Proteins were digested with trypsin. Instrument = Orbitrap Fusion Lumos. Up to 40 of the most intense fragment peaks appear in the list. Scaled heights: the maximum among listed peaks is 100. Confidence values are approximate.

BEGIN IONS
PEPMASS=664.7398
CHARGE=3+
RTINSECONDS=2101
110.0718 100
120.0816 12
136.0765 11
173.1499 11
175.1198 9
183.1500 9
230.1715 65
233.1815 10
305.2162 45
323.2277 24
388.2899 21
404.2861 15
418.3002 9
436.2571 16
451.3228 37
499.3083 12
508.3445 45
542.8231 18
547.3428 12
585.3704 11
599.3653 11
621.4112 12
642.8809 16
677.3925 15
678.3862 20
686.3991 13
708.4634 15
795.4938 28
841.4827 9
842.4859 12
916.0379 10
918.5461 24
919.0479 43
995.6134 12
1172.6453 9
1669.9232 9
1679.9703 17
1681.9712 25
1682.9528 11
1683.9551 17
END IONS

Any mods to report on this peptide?
Yes. Mods: a TMTpro tag on the N-terminus, a TMTpro tag on K2 and a TMTpro tag on K10.

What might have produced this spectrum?
(tmtpro)-MK(tmtpro)ESLSSIGK(tmtpro)
Confidence: very strong

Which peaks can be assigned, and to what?
305.2162 tag ion | 436.2571 b1 | 451.3228 y1 | 499.3083 b3^2 | 508.3445 y2 | 542.8231 b4^2 | 599.3653 b5^2 | 642.8809 b6^2 | 677.3925 b7-H2O^2 | 686.3991 b7^2 | 708.4634 y4 | 795.4938 y5 | 995.6134 y7

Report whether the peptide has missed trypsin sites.
The peptide has 1, after K2.

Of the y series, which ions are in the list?
y1, y2, y4, y5 and y7.